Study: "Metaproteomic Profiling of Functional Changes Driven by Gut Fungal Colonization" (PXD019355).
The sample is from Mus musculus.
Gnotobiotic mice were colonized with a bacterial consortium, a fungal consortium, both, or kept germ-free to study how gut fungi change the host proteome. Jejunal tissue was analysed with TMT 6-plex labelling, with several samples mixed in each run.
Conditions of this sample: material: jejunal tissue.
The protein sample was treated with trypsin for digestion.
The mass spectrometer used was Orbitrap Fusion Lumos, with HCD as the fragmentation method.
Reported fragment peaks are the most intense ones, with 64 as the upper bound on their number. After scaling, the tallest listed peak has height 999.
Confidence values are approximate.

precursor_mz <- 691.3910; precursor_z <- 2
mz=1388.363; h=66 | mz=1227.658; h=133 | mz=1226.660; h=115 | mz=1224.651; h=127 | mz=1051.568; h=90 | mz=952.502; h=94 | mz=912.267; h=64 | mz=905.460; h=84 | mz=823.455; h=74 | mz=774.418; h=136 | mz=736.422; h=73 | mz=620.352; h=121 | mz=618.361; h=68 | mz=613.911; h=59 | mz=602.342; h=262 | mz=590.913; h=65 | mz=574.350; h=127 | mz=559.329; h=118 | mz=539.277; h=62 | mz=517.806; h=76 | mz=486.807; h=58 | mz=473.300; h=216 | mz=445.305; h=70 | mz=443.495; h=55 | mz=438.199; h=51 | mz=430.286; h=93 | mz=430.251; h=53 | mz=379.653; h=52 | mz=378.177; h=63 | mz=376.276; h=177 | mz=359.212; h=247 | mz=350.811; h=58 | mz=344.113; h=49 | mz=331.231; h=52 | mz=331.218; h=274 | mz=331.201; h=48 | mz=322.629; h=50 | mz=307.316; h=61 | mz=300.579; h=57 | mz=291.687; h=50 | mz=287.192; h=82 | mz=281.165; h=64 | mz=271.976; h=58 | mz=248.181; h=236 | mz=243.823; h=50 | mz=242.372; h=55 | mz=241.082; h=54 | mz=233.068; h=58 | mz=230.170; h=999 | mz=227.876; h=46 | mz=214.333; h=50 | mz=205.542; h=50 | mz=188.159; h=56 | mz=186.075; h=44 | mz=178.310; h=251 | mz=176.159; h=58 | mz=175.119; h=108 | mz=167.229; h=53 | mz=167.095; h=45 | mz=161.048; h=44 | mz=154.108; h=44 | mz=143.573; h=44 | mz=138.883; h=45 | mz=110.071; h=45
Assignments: y1 +K[TMT6plex] at 376.276, y5 at 736.422, y6 +S at 823.455, y7 +E at 952.502, y8 +V at 1051.568, b1 +[TMT6plex]-T at 331.218, b2 +V at 430.286, b3 +E at 559.329, b6 +SGA at 774.418, b7 +M at 905.460, y4-H2O 2+ at 331.201, intact tag at 230.170
First choice: [TMT6plex]-TVESGAMTK[TMT6plex] - 99%
Modifications: a TMT 6/10/11-plex tag on the N-terminus and a TMT 6/10/11-plex tag on K9 | Molecular formula: C53[13C]8H106N12[15N]2O19S | Calculated mass: 1380.7688 Da | Precursor mass error: -1.0 ppm | Bond coverage: 7 of 8 | Species: Mus musculus | Neutral mass: 1380.767 Da | Cleavage: one end was not made by the enzyme | Stretches of unproven order: G5-A6